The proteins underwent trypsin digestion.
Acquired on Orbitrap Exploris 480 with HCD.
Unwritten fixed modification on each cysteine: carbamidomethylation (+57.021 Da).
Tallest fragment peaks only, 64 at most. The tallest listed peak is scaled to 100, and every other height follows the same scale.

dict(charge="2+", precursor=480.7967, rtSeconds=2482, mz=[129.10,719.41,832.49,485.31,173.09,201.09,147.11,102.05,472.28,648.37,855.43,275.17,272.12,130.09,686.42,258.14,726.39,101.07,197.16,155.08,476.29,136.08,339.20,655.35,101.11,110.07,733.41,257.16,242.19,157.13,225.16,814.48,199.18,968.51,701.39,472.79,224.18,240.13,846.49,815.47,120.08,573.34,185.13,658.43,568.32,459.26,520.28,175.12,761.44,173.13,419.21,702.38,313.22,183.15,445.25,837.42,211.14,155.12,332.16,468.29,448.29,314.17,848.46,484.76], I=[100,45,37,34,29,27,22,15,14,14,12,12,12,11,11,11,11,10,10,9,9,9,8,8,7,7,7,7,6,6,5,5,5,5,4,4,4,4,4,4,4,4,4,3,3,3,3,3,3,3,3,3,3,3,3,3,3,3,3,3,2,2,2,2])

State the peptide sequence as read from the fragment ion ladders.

For the precursor at m/z 480.7967 in charge state 2+, the neutral mass is 959.579 Da.

Reading the y ions from the C-terminus, with water plus a proton (19.018) as the start:
y1 147.11: +128.09 = K
y2 275.17: +128.06 = Q
y4 485.31: +210.14 = possibly L/I + P (order not shown)
y5 648.37: +163.06 = Y
y6 719.41: +71.04 = A
y7 832.49: +113.08 = L/I
Last y -> MH+ (whole peptide): 128.10 = K

b ions read from the N-terminal end; the starting point is a proton (1.007):
b2 242.19: +241.18 = possibly K + L/I (order not shown)
b3 313.22: +71.03 = A
b4 476.29: +163.07 = Y
b5 573.34: +97.05 = P
b6 686.42: +113.08 = L/I
b7 814.48: +128.06 = Q
Remainder from the last b ion to MH+ minus water: 128.10 = K

KLAYPIQK, calculated mass 959.580 Da, is the peptide that was matched. These steps cannot tell L from I.

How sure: 99%
Labelled peaks: Q immonium at 101.07, a1 at 101.11, y1-H2O at 129.10, y1-NH3 at 130.09, Y immonium at 136.08, y1 at 147.11, internal-LA-CO at 157.13, internal-PI-CO at 183.15, internal-LA at 185.13, internal-PI at 211.14, b2-H2O at 224.18, b2-NH3 at 225.16, b2 at 242.19, y2-H2O at 257.16, y2-NH3 at 258.14, y2 at 275.17, b3 at 313.22, internal-AYP at 332.16, internal-PIQ at 339.20, internal-LAYP at 445.25, a4 at 448.29, b4-NH3 at 459.26, y4-NH3 at 468.29, parent-NH3++ at 472.28, b4 at 476.29, y4 at 485.31, b5 at 573.34, y5 at 648.37, a6 at 658.43, b6 at 686.42, y6-NH3 at 702.38, y6 at 719.41, b7 at 814.48, y7-NH3 at 815.47, y7 at 832.49
Likely interfering peptide: AEAEALEASGHNLK, charge 3, m/z 480.57; its peaks: b2 at 201.09, b3 at 272.12, y5 at 568.32, y6 at 655.35, y7 at 726.39, y8 at 855.43, y9 at 968.51